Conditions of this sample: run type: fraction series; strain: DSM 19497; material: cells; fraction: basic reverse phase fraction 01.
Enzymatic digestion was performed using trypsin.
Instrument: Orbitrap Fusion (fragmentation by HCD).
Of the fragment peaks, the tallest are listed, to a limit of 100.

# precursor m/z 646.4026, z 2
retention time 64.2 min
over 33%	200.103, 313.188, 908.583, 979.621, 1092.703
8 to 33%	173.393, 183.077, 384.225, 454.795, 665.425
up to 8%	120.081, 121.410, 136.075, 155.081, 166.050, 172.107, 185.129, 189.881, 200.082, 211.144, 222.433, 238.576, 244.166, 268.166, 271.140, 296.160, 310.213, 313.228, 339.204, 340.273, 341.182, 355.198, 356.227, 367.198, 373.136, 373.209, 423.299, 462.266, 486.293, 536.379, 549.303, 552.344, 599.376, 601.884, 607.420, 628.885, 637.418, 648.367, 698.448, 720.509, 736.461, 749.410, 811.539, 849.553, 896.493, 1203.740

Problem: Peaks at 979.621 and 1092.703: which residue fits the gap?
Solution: The observed gap, 113.082, agrees with the residue mass of leucine or isoleucine (L/I), 113.084.

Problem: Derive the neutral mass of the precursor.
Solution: It is 1290.791 Da, since (m/z − 1.00728) × 2 gives that value.

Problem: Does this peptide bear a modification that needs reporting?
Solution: The answer is no.

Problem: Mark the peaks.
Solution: 172.11 = a2, 183.08 = b2-17, 185.13 = int. LA, 200.10 = b2, 211.14 = int. PL, 244.17 = y2, 296.16 = b3-17, 310.21 = int. PLV, 313.19 = b3, 355.20 = y3-18, 356.23 = a4, 367.20 = b4-17, 373.21 = y3, 384.23 = b4, 423.30 = int. PLVL, 454.80 = y8^2+, 486.29 = y4, 536.38 = int. PLVLL, 599.38 = y5, 601.88 = y11-18^2+, 665.43 = int. PLVLLE, 698.45 = y6, 908.58 = y8, 979.62 = y9, 1092.70 = y10, 1203.74 = y11-17

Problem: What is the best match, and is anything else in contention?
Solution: AQLAPLVLLEPK
Chance of being right: 99%

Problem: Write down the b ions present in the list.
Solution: b2, b3 and b4.